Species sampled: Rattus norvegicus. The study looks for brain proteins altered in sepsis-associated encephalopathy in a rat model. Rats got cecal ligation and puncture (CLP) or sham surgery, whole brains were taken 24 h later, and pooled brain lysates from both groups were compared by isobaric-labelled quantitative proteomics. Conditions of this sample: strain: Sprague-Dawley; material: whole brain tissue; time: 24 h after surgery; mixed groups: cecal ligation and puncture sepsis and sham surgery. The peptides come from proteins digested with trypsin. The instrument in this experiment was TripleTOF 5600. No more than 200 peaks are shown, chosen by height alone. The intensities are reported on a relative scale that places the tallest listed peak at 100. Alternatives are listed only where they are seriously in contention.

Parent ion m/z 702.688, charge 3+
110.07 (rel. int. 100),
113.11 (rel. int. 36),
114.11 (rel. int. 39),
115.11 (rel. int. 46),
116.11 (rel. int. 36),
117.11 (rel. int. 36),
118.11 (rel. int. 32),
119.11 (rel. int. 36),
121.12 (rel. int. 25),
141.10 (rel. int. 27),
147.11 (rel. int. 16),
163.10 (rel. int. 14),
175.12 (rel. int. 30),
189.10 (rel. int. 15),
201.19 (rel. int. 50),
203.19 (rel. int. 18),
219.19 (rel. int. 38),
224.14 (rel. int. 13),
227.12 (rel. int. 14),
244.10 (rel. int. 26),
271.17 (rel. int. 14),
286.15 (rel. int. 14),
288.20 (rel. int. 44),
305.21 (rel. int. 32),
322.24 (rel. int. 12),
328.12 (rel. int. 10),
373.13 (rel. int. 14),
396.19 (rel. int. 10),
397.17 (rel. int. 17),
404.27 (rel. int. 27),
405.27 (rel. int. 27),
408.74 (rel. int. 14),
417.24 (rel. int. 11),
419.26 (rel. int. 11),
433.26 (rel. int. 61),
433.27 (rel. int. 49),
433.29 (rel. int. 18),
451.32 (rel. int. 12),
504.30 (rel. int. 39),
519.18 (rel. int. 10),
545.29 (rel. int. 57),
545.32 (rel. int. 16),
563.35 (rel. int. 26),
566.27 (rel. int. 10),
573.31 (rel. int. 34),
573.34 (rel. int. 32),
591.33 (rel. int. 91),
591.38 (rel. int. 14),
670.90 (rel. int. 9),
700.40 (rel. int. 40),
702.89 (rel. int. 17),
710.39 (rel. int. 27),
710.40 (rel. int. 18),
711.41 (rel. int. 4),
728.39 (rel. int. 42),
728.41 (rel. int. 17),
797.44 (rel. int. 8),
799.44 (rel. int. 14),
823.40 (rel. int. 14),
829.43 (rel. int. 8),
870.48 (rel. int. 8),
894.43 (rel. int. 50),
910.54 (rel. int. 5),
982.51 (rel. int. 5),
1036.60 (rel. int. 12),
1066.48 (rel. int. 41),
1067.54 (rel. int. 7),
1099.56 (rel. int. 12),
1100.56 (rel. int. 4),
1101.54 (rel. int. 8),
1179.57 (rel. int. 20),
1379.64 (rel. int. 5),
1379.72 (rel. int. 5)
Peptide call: (itraq8)-QASHAQLGDAYDQEIR
Match probability: 0.99
PTMs: an iTRAQ 8-plex tag on the N-terminus
Chemical formula: C82[13C]7H140N27[15N]O31
Cleavages seen: 12 of 15
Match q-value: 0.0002
From protein: Neurofilament medium polypeptide (Nefm, P12839)
Protein positions: 139-154
Organism: Rattus norvegicus
Measured neutral mass: 2105.042 Da
Peak annotations: H immonium 110.07, reporter 113.11, reporter 114.11, reporter 115.11, reporter 116.11, reporter 117.11, reporter 118.11, reporter 119.11, y1 175.12, y2-17 271.17, y2 288.20, whole tag 305.21, internal DQE 373.13, a1 405.27, y3 417.24, b1 433.27, b2 504.30, a3 563.35, b3-18 573.34, b3 591.33, a4 700.40, b4-18 710.39, b4 728.39, b5 799.44, y6 823.40, y7 894.43, y9 1066.48, y10 1179.57